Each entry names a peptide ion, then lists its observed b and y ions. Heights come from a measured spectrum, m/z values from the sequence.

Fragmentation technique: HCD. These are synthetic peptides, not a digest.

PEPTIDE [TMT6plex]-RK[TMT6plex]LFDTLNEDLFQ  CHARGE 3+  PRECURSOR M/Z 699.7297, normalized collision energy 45
m/z=147.076 | y=74 | annotation=y1
m/z=294.145 | y=19 | annotation=y2
m/z=372.268 | y=3 | annotation=b2²⁺
m/z=386.271 | y=5 | annotation=b1
m/z=428.810 | y=3 | annotation=b3²⁺
m/z=502.344 | y=9 | annotation=b4²⁺
m/z=559.858 | y=100 | annotation=b5²⁺
m/z=610.382 | y=16 | annotation=b6²⁺
m/z=666.924 | y=9 | annotation=b7²⁺
m/z=723.945 | y=24 | annotation=b8²⁺
m/z=788.467 | y=10 | annotation=b9²⁺
m/z=845.980 | y=37 | annotation=b10²⁺
m/z=1118.709 | y=5 | annotation=b5

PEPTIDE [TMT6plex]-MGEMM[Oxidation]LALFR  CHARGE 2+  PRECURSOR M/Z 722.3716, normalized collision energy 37
m/z=175.119 | y=100 | annotation=y1
m/z=322.187 | y=14 | annotation=y2
m/z=361.211 | y=34 | annotation=b1
m/z=418.232 | y=25 | annotation=b2
m/z=435.271 | y=7 | annotation=y3
m/z=506.309 | y=12 | annotation=y4
m/z=547.275 | y=36 | annotation=b3
m/z=619.393 | y=15 | annotation=y5
m/z=678.315 | y=21 | annotation=b4
m/z=825.351 | y=26 | annotation=b5
m/z=897.469 | y=3 | annotation=y7
m/z=938.435 | y=11 | annotation=b6
m/z=1009.472 | y=19 | annotation=b7
m/z=1083.533 | y=5 | annotation=y9
m/z=1122.556 | y=9 | annotation=b8
m/z=1269.624 | y=3 | annotation=b9

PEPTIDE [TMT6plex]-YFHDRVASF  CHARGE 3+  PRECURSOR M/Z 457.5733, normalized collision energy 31
m/z=166.086 | y=97 | annotation=y1
m/z=253.118 | y=24 | annotation=y2
m/z=339.184 | y=12 | annotation=b3²⁺
m/z=393.234 | y=68 | annotation=b1
m/z=396.698 | y=13 | annotation=b4²⁺
m/z=416.209 | y=10 | annotation=y7²⁺
m/z=474.748 | y=91 | annotation=b5²⁺
m/z=524.282 | y=49 | annotation=b6²⁺
m/z=540.302 | y=97 | annotation=b2
m/z=559.801 | y=100 | annotation=b7²⁺
m/z=579.325 | y=19 | annotation=y5
m/z=603.317 | y=85 | annotation=b8²⁺
m/z=677.361 | y=9 | annotation=b3
m/z=694.352 | y=76 | annotation=y6
m/z=792.388 | y=22 | annotation=b4
m/z=831.411 | y=15 | annotation=y7
m/z=978.479 | y=3 | annotation=y8

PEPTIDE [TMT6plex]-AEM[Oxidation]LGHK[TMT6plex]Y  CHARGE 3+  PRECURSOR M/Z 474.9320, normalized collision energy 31
m/z=182.081 | y=1 | annotation=y1
m/z=301.207 | y=4 | annotation=b1
m/z=338.703 | y=36 | annotation=y3²⁺
m/z=367.213 | y=16 | annotation=y4²⁺
m/z=423.755 | y=6 | annotation=y5²⁺
m/z=430.250 | y=37 | annotation=b2
m/z=442.729 | y=18 | annotation=b6²⁺
m/z=497.273 | y=2 | annotation=y6²⁺
m/z=539.339 | y=100 | annotation=y2
m/z=561.794 | y=1 | annotation=y7²⁺
m/z=577.285 | y=45 | annotation=b3
m/z=676.398 | y=33 | annotation=y3
m/z=690.369 | y=13 | annotation=b4
m/z=733.419 | y=30 | annotation=y4
m/z=747.391 | y=37 | annotation=b5
m/z=846.503 | y=3 | annotation=y5

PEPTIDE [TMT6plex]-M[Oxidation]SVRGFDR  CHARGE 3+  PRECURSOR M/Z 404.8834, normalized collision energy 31
m/z=175.119 | y=100 | annotation=y1
m/z=219.111 | y=2 | annotation=y3²⁺
m/z=247.622 | y=1 | annotation=y4²⁺
m/z=290.146 | y=8 | annotation=y2
m/z=325.672 | y=3 | annotation=y5²⁺
m/z=375.206 | y=72 | annotation=y6²⁺
m/z=377.206 | y=8 | annotation=b1
m/z=388.718 | y=2 | annotation=b5²⁺
m/z=418.722 | y=45 | annotation=y7²⁺
m/z=437.214 | y=9 | annotation=y3
m/z=462.252 | y=4 | annotation=b6²⁺
m/z=464.238 | y=15 | annotation=b2
m/z=494.236 | y=69 | annotation=y4
m/z=519.766 | y=20 | annotation=b7²⁺
m/z=563.306 | y=3 | annotation=b3

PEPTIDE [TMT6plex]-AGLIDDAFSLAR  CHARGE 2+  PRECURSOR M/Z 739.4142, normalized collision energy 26
m/z=175.119 | y=37 | annotation=y1
m/z=301.207 | y=28 | annotation=b1
m/z=358.229 | y=9 | annotation=b2
m/z=471.313 | y=24 | annotation=b3
m/z=584.397 | y=11 | annotation=b4
m/z=664.378 | y=98 | annotation=y6
m/z=699.424 | y=62 | annotation=b5
m/z=779.405 | y=58 | annotation=y7
m/z=814.451 | y=100 | annotation=b6
m/z=885.488 | y=10 | annotation=b7
m/z=894.432 | y=13 | annotation=y8
m/z=1007.516 | y=20 | annotation=y9
m/z=1032.556 | y=13 | annotation=b8
m/z=1119.588 | y=9 | annotation=b9
m/z=1120.600 | y=7 | annotation=y10
m/z=1177.621 | y=27 | annotation=y11
m/z=1303.710 | y=20 | annotation=b11

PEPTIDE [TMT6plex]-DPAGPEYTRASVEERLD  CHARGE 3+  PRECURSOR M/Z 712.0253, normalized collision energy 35
m/z=247.129 | y=5 | annotation=y2
m/z=345.197 | y=62 | annotation=b1
m/z=403.230 | y=10 | annotation=y3
m/z=513.287 | y=10 | annotation=b3
m/z=532.273 | y=24 | annotation=y4
m/z=570.308 | y=24 | annotation=b4
m/z=608.812 | y=10 | annotation=b9²⁺
m/z=661.315 | y=5 | annotation=y5
m/z=669.836 | y=19 | annotation=y11²⁺
m/z=737.380 | y=10 | annotation=b12²⁺
m/z=796.404 | y=19 | annotation=b6
m/z=801.902 | y=24 | annotation=b13²⁺
m/z=811.394 | y=5 | annotation=y14²⁺
m/z=847.416 | y=10 | annotation=y7
m/z=866.423 | y=10 | annotation=b14²⁺
m/z=895.439 | y=100 | annotation=y16²⁺
m/z=918.453 | y=14 | annotation=y8
m/z=959.467 | y=5 | annotation=b7

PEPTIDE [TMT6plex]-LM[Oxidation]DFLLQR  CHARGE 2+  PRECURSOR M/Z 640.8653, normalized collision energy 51
m/z=175.119 | y=100 | annotation=y1
m/z=303.178 | y=17 | annotation=y2
m/z=343.254 | y=37 | annotation=b1
m/z=416.262 | y=10 | annotation=y3
m/z=490.290 | y=3 | annotation=b2
m/z=529.346 | y=8 | annotation=y4
m/z=605.317 | y=23 | annotation=b3
m/z=676.414 | y=52 | annotation=y5
m/z=752.385 | y=5 | annotation=b4
m/z=791.441 | y=8 | annotation=y6